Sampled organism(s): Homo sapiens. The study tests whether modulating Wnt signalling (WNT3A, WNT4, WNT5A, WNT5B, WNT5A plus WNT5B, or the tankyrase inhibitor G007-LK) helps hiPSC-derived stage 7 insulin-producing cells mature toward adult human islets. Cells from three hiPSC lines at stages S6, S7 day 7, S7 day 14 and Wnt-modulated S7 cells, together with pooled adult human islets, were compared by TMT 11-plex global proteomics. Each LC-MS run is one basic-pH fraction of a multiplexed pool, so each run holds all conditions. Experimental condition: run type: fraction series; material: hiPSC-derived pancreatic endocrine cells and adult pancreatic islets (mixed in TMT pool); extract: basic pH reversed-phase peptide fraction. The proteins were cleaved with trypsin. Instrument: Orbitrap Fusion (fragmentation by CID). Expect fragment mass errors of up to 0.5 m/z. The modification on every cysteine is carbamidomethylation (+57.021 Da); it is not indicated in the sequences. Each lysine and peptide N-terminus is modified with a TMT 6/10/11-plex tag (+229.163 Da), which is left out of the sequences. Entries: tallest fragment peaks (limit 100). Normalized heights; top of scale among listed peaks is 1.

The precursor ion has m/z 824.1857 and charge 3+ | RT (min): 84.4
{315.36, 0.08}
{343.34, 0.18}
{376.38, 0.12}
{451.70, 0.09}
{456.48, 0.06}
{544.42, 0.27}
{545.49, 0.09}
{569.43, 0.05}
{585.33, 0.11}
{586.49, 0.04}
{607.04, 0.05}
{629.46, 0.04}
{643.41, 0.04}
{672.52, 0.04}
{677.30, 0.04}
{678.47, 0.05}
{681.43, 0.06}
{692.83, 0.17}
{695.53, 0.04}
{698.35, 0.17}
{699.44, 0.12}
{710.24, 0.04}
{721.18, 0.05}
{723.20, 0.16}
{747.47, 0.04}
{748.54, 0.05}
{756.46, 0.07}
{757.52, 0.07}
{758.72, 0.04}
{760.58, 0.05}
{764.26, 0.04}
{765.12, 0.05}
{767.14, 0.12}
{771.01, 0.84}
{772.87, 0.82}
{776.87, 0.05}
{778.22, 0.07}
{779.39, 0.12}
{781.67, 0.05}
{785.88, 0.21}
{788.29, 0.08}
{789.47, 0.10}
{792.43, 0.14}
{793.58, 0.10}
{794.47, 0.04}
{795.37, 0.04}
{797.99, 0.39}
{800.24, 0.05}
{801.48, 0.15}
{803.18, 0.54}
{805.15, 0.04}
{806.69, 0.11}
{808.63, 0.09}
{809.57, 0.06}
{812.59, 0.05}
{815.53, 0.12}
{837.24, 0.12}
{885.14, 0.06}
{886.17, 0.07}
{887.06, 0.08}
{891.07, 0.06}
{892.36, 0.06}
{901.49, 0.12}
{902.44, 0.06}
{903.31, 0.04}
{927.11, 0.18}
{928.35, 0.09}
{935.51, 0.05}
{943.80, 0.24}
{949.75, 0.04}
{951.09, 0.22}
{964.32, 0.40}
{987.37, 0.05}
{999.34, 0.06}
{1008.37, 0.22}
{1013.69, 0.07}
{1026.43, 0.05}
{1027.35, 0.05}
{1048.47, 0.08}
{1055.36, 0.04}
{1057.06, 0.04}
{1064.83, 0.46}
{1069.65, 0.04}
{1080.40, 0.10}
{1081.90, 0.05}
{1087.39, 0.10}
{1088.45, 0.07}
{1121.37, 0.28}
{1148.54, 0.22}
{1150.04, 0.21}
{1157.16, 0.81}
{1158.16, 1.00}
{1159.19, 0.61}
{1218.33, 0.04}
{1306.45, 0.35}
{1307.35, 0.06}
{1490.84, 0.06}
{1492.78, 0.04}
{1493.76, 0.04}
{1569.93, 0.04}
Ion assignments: 376.38 = y1, 544.42 = y3, 901.49 = y4, 451.70 = y4²⁺, 723.20 = y7²⁺, 772.87 = y8²⁺, 837.24 = y9²⁺, 887.06 = y10²⁺, 943.80 = y11²⁺, 1008.37 = y12²⁺, 1064.83 = y13²⁺, 343.34 = b1, 456.48 = b2, 585.33 = b3, 692.83 = b8²⁺, 721.18 = b9²⁺, 1569.93 = b10, 785.88 = b10²⁺, 964.32 = b11²⁺, 1048.47 = b13²⁺, 1013.69 = y5-NH3, 1069.65 = y6-H2O, 681.43 = b4-H2O, 315.36 = a1, 545.49 = y3 iso1, 586.49 = b3 iso1, 902.44 = y4 iso1
Peptide: ILENVEVKGEKPAK, probability 99%
Mods: only the fixed ones
Theoretical neutral mass: 2469.5342 Da
Explained intensity: 32%
Observed mass: 2469.535 Da